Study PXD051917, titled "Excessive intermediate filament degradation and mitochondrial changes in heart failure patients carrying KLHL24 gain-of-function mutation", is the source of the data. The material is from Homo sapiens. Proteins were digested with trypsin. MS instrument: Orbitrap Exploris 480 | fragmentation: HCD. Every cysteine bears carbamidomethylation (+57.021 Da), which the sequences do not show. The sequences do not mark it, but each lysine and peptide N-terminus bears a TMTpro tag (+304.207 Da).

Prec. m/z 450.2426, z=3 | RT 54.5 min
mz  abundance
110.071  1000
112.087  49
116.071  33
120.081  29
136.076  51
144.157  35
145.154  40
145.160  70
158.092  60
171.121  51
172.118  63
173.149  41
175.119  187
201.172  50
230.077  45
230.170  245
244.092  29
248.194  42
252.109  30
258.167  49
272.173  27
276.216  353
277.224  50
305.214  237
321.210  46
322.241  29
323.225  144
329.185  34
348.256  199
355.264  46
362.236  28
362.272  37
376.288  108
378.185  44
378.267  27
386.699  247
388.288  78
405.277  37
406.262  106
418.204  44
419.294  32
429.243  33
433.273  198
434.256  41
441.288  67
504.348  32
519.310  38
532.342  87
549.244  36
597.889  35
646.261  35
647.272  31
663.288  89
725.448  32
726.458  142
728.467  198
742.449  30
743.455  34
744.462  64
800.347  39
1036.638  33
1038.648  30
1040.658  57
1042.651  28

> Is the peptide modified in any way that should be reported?
None.

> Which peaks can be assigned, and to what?
y1+ +R 175.119, y4+ +AGD 418.204, y6+ +ND 647.272, b2+ +AG 433.273, b3+ +V 532.342, y1-NH3+ 158.092, y8-NH3+ 800.347, a1+ 348.256, a2+ 405.277, a3+ 504.348, immonium R-NH3 112.087, whole tag 305.214

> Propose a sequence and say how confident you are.
AGVVANDAGDR
Assignment confidence: 0.98

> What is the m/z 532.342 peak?
What appears at m/z 532.342 is b3+, namely the first 3 residues (AGV), charge 1+.

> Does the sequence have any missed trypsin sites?
No site was missed.

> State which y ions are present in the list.
y1, y4 and y6.

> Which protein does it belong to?
Heat shock 70 kDa protein 14 (HSPA14, Q0VDF9), residues 23 to 33.